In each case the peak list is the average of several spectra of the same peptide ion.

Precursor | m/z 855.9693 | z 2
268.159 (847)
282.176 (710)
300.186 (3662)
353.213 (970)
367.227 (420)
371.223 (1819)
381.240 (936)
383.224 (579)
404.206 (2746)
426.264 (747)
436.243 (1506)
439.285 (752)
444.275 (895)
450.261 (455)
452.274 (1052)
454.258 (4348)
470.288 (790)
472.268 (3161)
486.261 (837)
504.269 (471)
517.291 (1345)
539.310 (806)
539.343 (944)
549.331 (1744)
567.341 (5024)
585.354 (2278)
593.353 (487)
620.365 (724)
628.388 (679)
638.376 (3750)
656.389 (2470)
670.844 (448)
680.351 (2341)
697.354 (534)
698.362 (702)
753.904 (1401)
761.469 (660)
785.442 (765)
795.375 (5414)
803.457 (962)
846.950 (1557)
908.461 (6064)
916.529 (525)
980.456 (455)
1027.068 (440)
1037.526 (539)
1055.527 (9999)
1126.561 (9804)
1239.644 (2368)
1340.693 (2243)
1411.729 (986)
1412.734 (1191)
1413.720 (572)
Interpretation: SVLATLAFIDYLGAEK 0.99
Chemical formula: C80H127N17O24
Theoretical neutral mass: 1709.9240 Da
Share of listed intensity explained: 83%
Stretches of unproven order: S1-L3, G13-K16
Peak annotations: 282.176: b3-H2O; 300.186: b3; 353.213: b4-H2O; 371.223: b4; 404.206: y4; 444.275: a5; 454.258: b5-H2O; 472.268: b5; 517.291: y5; 567.341: b6-H2O; 585.354: b6; 628.388: a7; 638.376: b7-H2O; 656.389: b7; 670.844: y12++; 680.351: y6; 697.354: y13-H2O++; 753.904: y14-H2O++; 785.442: b8-H2O; 795.375: y7; 803.457: b8; 846.950: p-H2O++; 908.461: y8; 916.529: b9; 1037.526: y9-H2O; 1055.527: y9; 1126.561: y10; 1239.644: y11; 1340.693: y12; 1411.729: y13; 1412.734: y13 13C; 1413.720: y13 13C2

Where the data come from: Sample source (organism): Zea mays. Spectra were acquired by CID fragmentation.